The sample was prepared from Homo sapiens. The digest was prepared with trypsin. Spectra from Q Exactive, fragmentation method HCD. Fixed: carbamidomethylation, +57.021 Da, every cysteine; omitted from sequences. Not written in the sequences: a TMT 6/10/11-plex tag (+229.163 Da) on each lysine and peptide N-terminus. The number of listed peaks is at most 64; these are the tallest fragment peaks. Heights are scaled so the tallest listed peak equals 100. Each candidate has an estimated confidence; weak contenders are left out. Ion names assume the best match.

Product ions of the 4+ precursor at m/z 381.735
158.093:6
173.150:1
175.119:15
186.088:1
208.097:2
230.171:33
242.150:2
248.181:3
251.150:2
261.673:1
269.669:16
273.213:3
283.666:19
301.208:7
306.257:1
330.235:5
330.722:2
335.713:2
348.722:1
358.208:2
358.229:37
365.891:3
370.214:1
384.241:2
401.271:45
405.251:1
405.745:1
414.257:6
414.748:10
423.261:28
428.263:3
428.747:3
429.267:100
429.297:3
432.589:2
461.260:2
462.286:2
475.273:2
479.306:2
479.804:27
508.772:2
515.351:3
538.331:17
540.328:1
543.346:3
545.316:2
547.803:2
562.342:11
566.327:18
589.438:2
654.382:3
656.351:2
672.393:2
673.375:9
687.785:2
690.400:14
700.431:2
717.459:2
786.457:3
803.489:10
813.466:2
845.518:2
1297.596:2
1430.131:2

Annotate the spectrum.
175.12: y1 | 330.72: y4 2+ | 717.46: y5 | 845.52: y6 | 423.26: y6 2+ | 479.80: y7 2+ | 365.89: y8 3+ | 301.21: b1 | 358.23: b2 | 429.27: b3 | 566.33: b4 | 283.67: b4 2+ | 461.26: b8 2+ | 158.09: y1-NH3 | 515.35: y2-NH3 | 700.43: y5-NH3 | 414.75: y6-NH3 2+ | 273.21: a1 | 330.24: a2 | 401.27: a3 | 538.33: a4 | 186.09: int QG | 242.15: int LQ | 251.15: int HL | 543.35: int GGAK | 230.17: intact tag

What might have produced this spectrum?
{"AGAHLQGGAKR": "almost certain, 99%"}

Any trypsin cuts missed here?
1, on the C-terminal side of K10.

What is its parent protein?
Glyceraldehyde-3-phosphate dehydrogenase (GAPDH, P04406), residues 108 to 118.

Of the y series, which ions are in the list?
y1, y4, y5, y6, y7 and y8.

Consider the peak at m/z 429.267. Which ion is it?
That's b3 at m/z 429.267, in other words the first 3 residues (AGA), charge 1+.